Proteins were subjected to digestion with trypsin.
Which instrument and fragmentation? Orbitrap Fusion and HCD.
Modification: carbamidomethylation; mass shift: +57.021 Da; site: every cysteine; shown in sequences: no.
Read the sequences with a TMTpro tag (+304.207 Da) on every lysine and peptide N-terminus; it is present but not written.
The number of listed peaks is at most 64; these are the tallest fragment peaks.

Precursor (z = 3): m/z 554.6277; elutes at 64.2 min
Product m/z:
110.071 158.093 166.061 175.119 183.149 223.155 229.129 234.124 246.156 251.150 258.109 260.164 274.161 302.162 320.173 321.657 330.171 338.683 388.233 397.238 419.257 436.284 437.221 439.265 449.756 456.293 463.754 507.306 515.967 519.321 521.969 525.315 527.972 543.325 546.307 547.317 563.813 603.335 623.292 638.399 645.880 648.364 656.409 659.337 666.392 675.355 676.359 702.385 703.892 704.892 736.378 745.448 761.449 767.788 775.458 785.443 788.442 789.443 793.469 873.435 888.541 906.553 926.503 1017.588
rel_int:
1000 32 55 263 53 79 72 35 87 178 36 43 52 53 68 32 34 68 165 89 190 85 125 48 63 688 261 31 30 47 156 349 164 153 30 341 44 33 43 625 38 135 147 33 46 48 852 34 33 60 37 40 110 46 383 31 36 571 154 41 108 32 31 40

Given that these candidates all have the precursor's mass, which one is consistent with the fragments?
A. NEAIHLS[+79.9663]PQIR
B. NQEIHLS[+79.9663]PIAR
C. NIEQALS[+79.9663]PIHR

Which one? B, NQEIHLS[+79.9663]PIAR. Matching the b and y ions to the spectrum gives 2 for A, 13 for B and 5 for C.

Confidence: very high, 99%
Assigned peaks: 110.07 [imm(H)]; 676.36 [b3]; 456.29 [y4]; 638.40 [y6-98]; 789.44 [b4]; 775.46 [y7-98]; 525.32 [y5-98]; 547.32 [b2]; 175.12 [y1]; 463.75 [b5^2+]; 419.26 [b1]; 251.15 [int IH]; 388.23 [y7-98^2+]; 521.97 [p-98^3+]; 648.36 [a3]; 437.22 [y7^2+]; 761.45 [a4]; 888.54 [y8-98]; 246.16 [y2]; 223.16 [int IH-28]; 229.13 [y2-17]; 439.27 [y4-17]; 519.32 [a2]; 623.29 [y5]; 873.44 [y7]; 1017.59 [y9-98]; 736.38 [y6]; 258.11 [int QE]; 603.34 [b8-98^2+]; 659.34 [b3-17]; 158.09 [y1-17]; 926.50 [b5]